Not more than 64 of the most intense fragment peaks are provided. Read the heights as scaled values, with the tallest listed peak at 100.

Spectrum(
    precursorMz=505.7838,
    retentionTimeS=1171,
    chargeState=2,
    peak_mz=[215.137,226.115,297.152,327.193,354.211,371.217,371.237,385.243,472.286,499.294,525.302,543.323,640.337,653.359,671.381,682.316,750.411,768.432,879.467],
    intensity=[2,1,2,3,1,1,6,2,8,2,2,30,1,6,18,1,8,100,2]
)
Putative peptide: LEPQATPVR
Estimated confidence: near certain
Competing matches: none
Modified residues: none
Calculated mass: 1009.5556 Da
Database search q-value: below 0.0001
Source protein: Disulfide bond formation protein B (CCNA_02279, A0A0H3CBN9)
Precursor neutral mass: 1009.553 Da
Annotated peaks:
215.137  a(2)+
354.211  y(3)-NH3+
371.237  y(3)+
472.286  y(4)+
543.323  y(5)+
671.381  y(6)+
768.432  y(7)+
879.467  y(8)-H2O+

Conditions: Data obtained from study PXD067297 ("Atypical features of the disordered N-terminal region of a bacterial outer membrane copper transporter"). In terms of species, the sample is from Caulobacter vibrioides NA1000. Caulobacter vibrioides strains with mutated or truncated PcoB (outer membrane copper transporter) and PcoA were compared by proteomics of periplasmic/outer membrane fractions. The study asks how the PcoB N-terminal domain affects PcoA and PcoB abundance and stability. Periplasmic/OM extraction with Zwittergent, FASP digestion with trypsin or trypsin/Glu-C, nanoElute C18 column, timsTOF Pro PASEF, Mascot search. Sample conditions: strain: NA1000; medium: PYE. Protein digestion was performed with trypsin. Acquired on timsTOF Pro.